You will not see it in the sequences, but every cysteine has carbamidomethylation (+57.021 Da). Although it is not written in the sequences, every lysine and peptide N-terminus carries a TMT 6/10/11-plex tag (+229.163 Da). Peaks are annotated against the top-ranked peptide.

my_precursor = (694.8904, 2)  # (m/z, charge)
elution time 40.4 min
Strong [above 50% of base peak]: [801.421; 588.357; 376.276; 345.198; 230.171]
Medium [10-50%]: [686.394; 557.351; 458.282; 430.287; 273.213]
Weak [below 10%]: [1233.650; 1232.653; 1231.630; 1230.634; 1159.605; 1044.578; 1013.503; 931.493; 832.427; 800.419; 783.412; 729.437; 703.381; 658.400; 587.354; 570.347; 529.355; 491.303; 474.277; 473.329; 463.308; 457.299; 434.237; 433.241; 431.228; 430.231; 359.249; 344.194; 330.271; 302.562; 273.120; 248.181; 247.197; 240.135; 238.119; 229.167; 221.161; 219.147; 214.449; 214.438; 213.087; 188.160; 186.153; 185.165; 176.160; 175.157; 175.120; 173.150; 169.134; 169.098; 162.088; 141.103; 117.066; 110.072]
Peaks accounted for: internal DP 213.09, intact tag 230.17, b(1) 345.20, y(1)-NH3 359.25, y(1) 376.28, a(2) 430.29, b(2) 458.28, y(2)-NH3 474.28, y(2) 491.30, a(3) 529.36, b(3) 557.35, y(3)-H2O 570.35, y(3) 588.36, a(4) 658.40, b(4) 686.39, y(4) 703.38, b(5)-H2O 783.41, b(5) 801.42, y(5) 832.43, y(6) 931.49, b(7) 1013.50, y(7) 1044.58
Match: DIVEDPDK (0.99)
PTMs: only the fixed ones; Elemental formula: C55[13C]8H103N11[15N]2O21; Calculated monoisotopic mass: 1387.7601 Da; Mass error: +4.5 ppm; Intensity explained: 81%; Bonds covered: 7 of 7; Species: Mus musculus; Order taken from the database: none

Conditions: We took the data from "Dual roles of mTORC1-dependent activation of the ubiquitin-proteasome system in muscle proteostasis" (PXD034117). The sample was prepared from Mus musculus. The sample: material: skeletal muscle. The peptides result from digestion with trypsin. Instrument for these spectra: Q Exactive HF.